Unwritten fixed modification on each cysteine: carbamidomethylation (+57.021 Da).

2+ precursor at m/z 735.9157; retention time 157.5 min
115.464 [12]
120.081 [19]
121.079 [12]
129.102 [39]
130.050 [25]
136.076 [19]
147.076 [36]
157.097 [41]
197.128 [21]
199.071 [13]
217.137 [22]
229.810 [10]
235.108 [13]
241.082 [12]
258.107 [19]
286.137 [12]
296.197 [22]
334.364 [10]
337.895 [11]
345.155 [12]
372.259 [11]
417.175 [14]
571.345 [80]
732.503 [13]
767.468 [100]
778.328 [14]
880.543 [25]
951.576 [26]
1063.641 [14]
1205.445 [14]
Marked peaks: 571.345 (y_5), 767.468 (y_7 +PV), 880.543 (y_8 +I), 951.576 (y_9 +A), 157.097 (b_2 +GV), 286.137 (b_3 +E), 129.102 (a_2), 197.128 (int(PV)), 235.108 (int(SF)), 296.197 (int(VPV)), 120.081 (F immonium)
Candidate peptides:
- GVESFAIPVPVVEK: 90%
Modified residues: none
Molecular formula: C69H111N15O20
Mass error: +2.6 ppm
Share of listed intensity explained: 58%
From protein: Transaldolase (LOC112276454, A0A2K1IH05)
Protein's organism: Physcomitrium patens
Observed mass: 1469.817 Da
Residues whose order the peaks leave open: G1-V2, S4-F5, P8-V9, P10-K14

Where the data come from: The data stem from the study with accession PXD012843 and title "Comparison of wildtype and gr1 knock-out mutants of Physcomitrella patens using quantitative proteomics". The sample is from Physcomitrium patens. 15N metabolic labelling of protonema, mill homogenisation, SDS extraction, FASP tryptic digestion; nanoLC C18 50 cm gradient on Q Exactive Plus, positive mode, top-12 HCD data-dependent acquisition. Recorded for this sample: material: protonema; treatment: high light; time: 1 h; mixed genotypes: wild type background (plastid roGFP2 sensor line) and gr1 knockout. Protein digestion was performed with trypsin. The data were collected using HCD fragmentation.